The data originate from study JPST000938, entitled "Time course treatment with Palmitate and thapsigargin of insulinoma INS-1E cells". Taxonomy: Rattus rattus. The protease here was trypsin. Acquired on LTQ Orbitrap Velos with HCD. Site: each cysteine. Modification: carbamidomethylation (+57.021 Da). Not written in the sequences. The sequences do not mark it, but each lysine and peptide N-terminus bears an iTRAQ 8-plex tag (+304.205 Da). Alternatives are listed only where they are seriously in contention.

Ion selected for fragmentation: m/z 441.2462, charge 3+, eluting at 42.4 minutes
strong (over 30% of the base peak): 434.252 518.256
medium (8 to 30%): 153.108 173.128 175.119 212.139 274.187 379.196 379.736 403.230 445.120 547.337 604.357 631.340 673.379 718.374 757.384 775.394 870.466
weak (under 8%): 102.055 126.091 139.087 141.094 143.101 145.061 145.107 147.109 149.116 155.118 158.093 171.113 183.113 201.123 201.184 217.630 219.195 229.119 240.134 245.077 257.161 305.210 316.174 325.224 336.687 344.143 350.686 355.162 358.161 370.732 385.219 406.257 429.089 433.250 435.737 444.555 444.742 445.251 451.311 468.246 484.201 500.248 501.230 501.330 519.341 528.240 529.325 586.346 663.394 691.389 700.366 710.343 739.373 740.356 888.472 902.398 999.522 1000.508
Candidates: {"ELGSLDEVR": "99%"}
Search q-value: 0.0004
Protein: Biliverdin reductase A (Blvra, P46844)
Location: 46-54
Precursor neutral mass: 1320.717 Da
Residues whose order the peaks leave open: none
Labelled peaks: 434.252 -> b1, 518.256 -> y4, 274.187 -> y2, 757.384 -> y7-H2O, 775.394 -> y7, 403.230 -> y3, 631.340 -> y5, 604.357 -> b3, 547.337 -> b2, 175.119 -> y1, 673.379 -> b4-H2O, 718.374 -> y6, 173.128 -> int(SL-CO), 870.466 -> y8-H2O, 379.196 -> y7-H2O²⁺, 691.389 -> b4, 102.055 -> immonium E, 406.257 -> a1, 305.210 -> whole tag, 245.077 -> int(DE), 444.742 -> y8²⁺, 240.134 -> y6³⁺, 257.161 -> y2-NH3, 519.341 -> a2, 385.219 -> y3-H2O, 529.325 -> b2-H2O, 158.093 -> y1-NH3, 888.472 -> y8, 171.113 -> int(LG), 201.123 -> int(SL), 663.394 -> a4, 501.230 -> y4-NH3, 586.346 -> b3-H2O, 500.248 -> y4-H2O, 145.061 -> int(GS), 183.113 -> int(SL-H2O), 350.686 -> y6-H2O²⁺, 229.119 -> int(LD), 435.737 -> y8-H2O²⁺, 316.174 -> y5²⁺, 358.161 -> int(LDE), 445.251 -> y8²⁺ M+1, 344.143 -> int(DEV), 700.366 -> y6-H2O